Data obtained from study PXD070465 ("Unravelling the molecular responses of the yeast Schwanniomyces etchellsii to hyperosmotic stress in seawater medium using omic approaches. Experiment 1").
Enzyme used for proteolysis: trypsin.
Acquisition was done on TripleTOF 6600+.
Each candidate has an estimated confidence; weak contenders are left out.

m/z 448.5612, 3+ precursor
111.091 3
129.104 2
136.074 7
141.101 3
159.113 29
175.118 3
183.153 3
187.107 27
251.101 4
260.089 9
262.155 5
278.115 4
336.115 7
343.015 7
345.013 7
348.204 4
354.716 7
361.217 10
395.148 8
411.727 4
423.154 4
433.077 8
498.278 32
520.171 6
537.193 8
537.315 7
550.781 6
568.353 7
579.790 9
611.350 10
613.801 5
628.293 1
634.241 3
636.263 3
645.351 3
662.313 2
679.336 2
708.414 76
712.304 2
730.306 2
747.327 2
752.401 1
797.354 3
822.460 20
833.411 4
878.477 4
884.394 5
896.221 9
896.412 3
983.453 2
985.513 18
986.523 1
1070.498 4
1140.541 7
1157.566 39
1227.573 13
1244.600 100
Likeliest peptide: VSGDYNPIHVSR 0.99
Modified residues: none
Chemical formula: C58H90N18O19
Calculated mass: 1342.6630 Da
Backbone bonds with an ion: 10 of 11
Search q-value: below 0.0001
Annotation: 175.12 [y1], 262.16 [y2], 361.22 [y3], 498.28 [y4], 708.41 [y6], 354.72 [y6^2+], 822.46 [y7], 411.73 [y7^2+], 985.51 [y8], 550.78 [y9^2+], 1157.57 [y10], 1244.60 [y11], 187.11 [b2], 636.26 [b6], 983.45 [b9], 1140.54 [y10-17], 1227.57 [y11-17], 613.80 [y11-18^2+], 159.11 [a2], 260.09 [int. SGD], 278.12 [int. YN], 348.20 [int. PIH], 136.07 [Imm-Y], 986.52 [y8 13C]